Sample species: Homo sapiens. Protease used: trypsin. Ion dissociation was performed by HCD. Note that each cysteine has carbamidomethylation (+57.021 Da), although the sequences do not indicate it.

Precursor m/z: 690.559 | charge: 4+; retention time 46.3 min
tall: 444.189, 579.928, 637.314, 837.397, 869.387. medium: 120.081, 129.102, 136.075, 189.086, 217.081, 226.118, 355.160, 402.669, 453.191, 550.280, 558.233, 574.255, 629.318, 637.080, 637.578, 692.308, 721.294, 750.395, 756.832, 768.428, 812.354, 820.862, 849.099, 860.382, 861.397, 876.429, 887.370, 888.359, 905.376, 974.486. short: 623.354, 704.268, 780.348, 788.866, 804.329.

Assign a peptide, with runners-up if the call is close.
NPMTNYTTVPQEFM(ox)DHSISPFMR (almost certain)

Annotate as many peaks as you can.
| m/z | ion |
|---|---|
| 120.081 | immonium F |
| 136.075 | immonium Y |
| 226.118 | int(PQ) |
| 355.160 | int(PQE) |
| 444.189 | b4 |
| 550.280 | y4 |
| 558.233 | b5 |
| 579.928 | y14+++ |
| 637.314 | y5 |
| 692.308 | y11++ |
| 704.268 | b6-NH3 |
| 721.294 | b6 |
| 750.395 | y6 |
| 756.832 | y12++ |
| 788.866 | y13-CH4SO++ |
| 804.329 | b7-H2O |
| 812.354 | y13-NH3++ |
| 820.862 | y13++ |
| 860.382 | y14-H2O++ |
| 869.387 | y14++ |
| 905.376 | b8-H2O |
| 974.486 | y8 |

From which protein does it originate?
Sulfotransferase 1A1 (SULT1A1, P50225), residues 235 to 257.

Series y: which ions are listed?
y4, y5, y6, y8, y11, y12, y13 and y14.

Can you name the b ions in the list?
b4, b5 and b6.